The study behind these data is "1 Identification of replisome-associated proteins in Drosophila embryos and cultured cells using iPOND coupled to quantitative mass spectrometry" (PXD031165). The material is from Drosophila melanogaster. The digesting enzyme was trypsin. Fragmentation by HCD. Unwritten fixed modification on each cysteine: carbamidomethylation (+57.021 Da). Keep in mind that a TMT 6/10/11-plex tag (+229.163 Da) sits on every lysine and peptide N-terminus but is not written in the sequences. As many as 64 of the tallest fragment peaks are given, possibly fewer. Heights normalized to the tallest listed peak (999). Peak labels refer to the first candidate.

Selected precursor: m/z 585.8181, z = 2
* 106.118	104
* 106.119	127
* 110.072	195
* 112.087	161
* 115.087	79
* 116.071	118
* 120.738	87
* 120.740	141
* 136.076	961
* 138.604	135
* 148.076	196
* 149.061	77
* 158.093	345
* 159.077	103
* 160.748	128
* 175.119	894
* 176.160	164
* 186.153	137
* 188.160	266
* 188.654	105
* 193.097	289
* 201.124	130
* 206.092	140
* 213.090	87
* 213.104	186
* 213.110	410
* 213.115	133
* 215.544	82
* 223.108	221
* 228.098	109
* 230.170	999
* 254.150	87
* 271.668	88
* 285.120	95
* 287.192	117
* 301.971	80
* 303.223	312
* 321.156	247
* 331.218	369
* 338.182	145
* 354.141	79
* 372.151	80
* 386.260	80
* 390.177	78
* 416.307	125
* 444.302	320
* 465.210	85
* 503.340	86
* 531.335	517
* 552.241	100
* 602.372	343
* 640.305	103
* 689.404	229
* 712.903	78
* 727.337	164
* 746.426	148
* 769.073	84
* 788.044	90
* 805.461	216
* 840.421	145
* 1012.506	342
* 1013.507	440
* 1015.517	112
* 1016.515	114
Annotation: 175.119 y(1), 338.182 y(2), 640.305 y(6), 727.337 y(7), 840.421 y(8), 331.218 b(1), 444.302 b(2), 531.335 b(3), 602.372 b(4), 689.404 b(5), 746.426 b(6), 158.093 y(1)-NH3, 321.156 y(2)-NH3, 465.210 y(4)-NH3, 552.241 y(5)-NH3, 303.223 a(1), 416.307 a(2), 503.340 a(3), 159.077 int. SA, 201.124 int. LS, 112.087 R-NH3 immonium, 136.076 Y immonium, 230.170 intact tag
Top hit: TLSASGSYR
Confidence: 0.99
Formula: C47[13C]4H84N13[15N]O17
Monoisotopic mass: 1169.6243 Da
Mass error: -2.3 ppm
Share of listed intensity explained: 54%
Cleavages seen: 8 of 8
Observed mass: 1169.622 Da